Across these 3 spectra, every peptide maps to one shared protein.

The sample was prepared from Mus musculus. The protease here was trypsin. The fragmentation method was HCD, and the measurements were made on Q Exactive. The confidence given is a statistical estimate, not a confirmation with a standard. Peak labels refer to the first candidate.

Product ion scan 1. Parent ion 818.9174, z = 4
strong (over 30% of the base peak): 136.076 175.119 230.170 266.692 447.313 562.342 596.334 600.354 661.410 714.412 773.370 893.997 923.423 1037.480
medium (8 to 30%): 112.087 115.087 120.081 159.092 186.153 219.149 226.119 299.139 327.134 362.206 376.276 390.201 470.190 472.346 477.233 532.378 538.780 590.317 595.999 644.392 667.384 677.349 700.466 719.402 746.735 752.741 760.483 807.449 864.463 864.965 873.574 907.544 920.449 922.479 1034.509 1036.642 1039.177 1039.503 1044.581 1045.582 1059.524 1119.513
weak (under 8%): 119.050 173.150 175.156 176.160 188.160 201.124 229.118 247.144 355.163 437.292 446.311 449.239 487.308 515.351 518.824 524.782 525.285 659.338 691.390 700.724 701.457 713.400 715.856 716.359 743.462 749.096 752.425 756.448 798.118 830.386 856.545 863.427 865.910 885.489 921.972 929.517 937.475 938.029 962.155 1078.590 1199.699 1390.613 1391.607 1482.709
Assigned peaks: 175.119 = y1 +R, 532.378 = y2 +K(tmt), 266.692 = y2^2+, 760.483 = y4 +VE, 873.574 = y5 +I, 437.292 = y5^2+, 1036.642 = y6 +Y, 518.824 = y6^2+, 1199.699 = y7 +Y, 600.354 = y7^2+, 714.412 = y9^2+ +ID, 807.449 = y11^2+ +AD, 864.463 = y13^2+ +GG, 921.972 = y14^2+ +D, 390.201 = b1 +(tmt)-C(cam), 477.233 = b2 +S, 590.317 = b3 +L, 677.349 = b4 +S, 863.427 = b5 +W, 920.449 = b6 +G, 538.780 = b7^2+ +R, 715.856 = b10^2+ +PQE, 773.370 = b11^2+ +D, 830.386 = b13^2+ +GG, 865.910 = b14^2+ +A, 923.423 = b15^2+ +D, 1037.480 = b17^2+ +ID, 515.351 = y2-NH3, 644.392 = y3-NH3, 743.462 = y4-NH3, 856.545 = y5-NH3, 659.338 = b4-H2O, 1059.524 = b7-NH3, 362.206 = a1, 449.239 = a2, 201.124 = internal-SL, 226.119 = internal-PQ, 229.118 = internal-DI, 299.139 = internal-YY-CO, 327.134 = internal-YY, 355.163 = internal-PQE, 470.190 = internal-PQED, 487.308 = internal-EK(tmt), 112.087 = Imm-R-NH3, 136.076 = Imm-Y, 159.092 = Imm-W, 230.170 = intact tag, 716.359 = b10^2+ isotope, 864.965 = y13^2+ isotope, 922.479 = y14^2+ isotope
Candidate sequences:
* (tmt)-C(cam)SLSWGRPQEDGGADIDYYIVEK(tmt)R 99%

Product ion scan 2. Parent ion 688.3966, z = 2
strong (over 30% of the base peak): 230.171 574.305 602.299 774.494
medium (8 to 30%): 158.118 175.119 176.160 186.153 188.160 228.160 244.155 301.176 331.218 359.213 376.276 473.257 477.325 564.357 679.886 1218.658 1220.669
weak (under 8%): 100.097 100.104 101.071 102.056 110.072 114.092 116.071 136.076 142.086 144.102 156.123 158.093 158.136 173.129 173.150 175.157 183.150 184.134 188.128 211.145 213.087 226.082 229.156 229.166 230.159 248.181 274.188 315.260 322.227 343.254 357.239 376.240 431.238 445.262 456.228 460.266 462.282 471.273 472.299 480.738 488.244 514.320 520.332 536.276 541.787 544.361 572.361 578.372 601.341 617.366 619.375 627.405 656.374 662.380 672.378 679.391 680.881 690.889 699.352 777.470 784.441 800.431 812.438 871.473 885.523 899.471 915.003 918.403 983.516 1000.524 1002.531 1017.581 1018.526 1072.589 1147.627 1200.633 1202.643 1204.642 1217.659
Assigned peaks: 376.276 = y1 +K(tmt), 477.325 = y2 +T, 564.357 = y3 +S, 774.494 = y5 +PL, 1017.581 = y7 +NE, 359.213 = b1 +(tmt)-E, 473.257 = b2 +N, 602.299 = b3 +E, 699.352 = b4 +P, 812.438 = b5 +L, 899.471 = b6 +S, 1000.524 = b7 +T, 885.523 = y6-H2O, 456.228 = b2-NH3, 331.218 = a1, 445.262 = a2, 574.305 = a3, 784.441 = a5, 871.473 = a6, 679.391 = p-H2O^2+, 679.886 = p-NH3^2+, 183.150 = internal-PL-CO, 211.145 = internal-PL, 102.056 = Imm-E, 230.171 = intact tag
Candidate sequences:
* (tmt)-ENEPLSTK(tmt) 99%

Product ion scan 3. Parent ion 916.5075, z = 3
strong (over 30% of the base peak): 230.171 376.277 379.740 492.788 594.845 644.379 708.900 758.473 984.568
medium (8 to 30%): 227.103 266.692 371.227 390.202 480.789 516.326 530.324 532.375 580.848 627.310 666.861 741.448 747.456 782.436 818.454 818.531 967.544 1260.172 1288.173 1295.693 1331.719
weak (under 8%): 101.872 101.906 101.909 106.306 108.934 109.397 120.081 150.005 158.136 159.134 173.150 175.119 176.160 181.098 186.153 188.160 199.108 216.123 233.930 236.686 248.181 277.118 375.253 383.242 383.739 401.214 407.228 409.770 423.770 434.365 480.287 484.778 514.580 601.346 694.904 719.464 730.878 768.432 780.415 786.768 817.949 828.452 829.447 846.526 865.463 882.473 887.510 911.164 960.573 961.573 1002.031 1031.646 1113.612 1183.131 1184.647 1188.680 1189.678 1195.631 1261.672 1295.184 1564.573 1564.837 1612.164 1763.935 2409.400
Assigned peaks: 376.277 = y1 +K(tmt), 532.375 = y2 +R, 266.692 = y2^2+, 758.473 = y4 +PE, 379.740 = y4^2+, 887.510 = y5 +E, 984.568 = y6 +P, 492.788 = y6^2+, 1113.612 = y7 +E, 1184.647 = y8 +A, 1331.719 = y9 +F, 730.878 = y10^2+ +E, 780.415 = y11^2+ +V, 390.202 = b1 +(tmt)-C(cam), 747.456 = b2 +K(tmt), 846.526 = b3 +V, 423.770 = b3^2+, 960.573 = b4 +N, 480.789 = b4^2+, 530.324 = b5^2+ +V, 1188.680 = b6 +E, 594.845 = b6^2+, 644.379 = b7^2+ +V, 708.900 = b8^2+ +E, 782.436 = b9^2+ +F, 817.949 = b10^2+ +A, 1763.935 = b11 +E, 882.473 = b11^2+, 741.448 = y4-NH3, 371.227 = y4-NH3^2+, 967.544 = y6-NH3, 719.464 = a2, 818.531 = a3, 199.108 = internal-EP-CO, 227.103 = internal-EP, 277.118 = internal-EF, 120.081 = Imm-F, 230.171 = intact tag, 961.573 = b4 isotope, 1189.678 = b6 isotope
Candidate sequences:
* (tmt)-C(cam)K(tmt)VNVEVEFAEPEPERK(tmt) 99%

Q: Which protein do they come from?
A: Titin (Ttn, A2ASS6).